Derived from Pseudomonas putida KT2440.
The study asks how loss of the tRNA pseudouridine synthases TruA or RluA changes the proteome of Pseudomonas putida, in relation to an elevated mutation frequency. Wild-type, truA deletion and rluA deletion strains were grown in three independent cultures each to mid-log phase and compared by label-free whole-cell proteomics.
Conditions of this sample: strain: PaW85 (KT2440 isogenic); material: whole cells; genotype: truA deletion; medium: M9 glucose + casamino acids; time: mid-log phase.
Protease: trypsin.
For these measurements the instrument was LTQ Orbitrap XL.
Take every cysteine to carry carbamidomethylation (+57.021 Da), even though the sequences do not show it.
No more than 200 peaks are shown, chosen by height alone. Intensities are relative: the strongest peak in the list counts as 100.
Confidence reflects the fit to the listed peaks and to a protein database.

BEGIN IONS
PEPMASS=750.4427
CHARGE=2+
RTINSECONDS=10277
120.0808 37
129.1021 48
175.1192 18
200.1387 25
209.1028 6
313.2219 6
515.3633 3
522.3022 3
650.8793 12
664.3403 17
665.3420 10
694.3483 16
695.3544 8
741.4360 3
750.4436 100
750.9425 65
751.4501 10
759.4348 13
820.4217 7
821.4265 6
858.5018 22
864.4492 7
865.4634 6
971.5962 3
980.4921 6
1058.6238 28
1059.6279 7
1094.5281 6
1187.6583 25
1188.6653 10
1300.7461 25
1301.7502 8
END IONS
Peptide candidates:
#1 AKLESLVEDLVKR	99%
Precursor error: -0.7 ppm; Explained intensity: 67%; Cleavages seen: 8 of 12; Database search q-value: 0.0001; Observed mass: 1498.871 Da
Marked peaks: 175.1192 is y1 | 515.3633 is y4 | 759.4348 is y6 | 858.5018 is y7 | 971.5962 is y8 | 1058.6238 is y9 | 1187.6583 is y10 | 1300.7461 is y11 | 650.8793 is y11++ | 200.1387 is b2 | 313.2219 is b3 | 741.4360 is b7 | 750.4436 is precursor++ | 750.9425 is precursor++ isotope | 751.4501 is precursor++ 2nd isotope | 1059.6279 is y9 isotope | 1188.6653 is y10 isotope | 1301.7502 is y11 isotope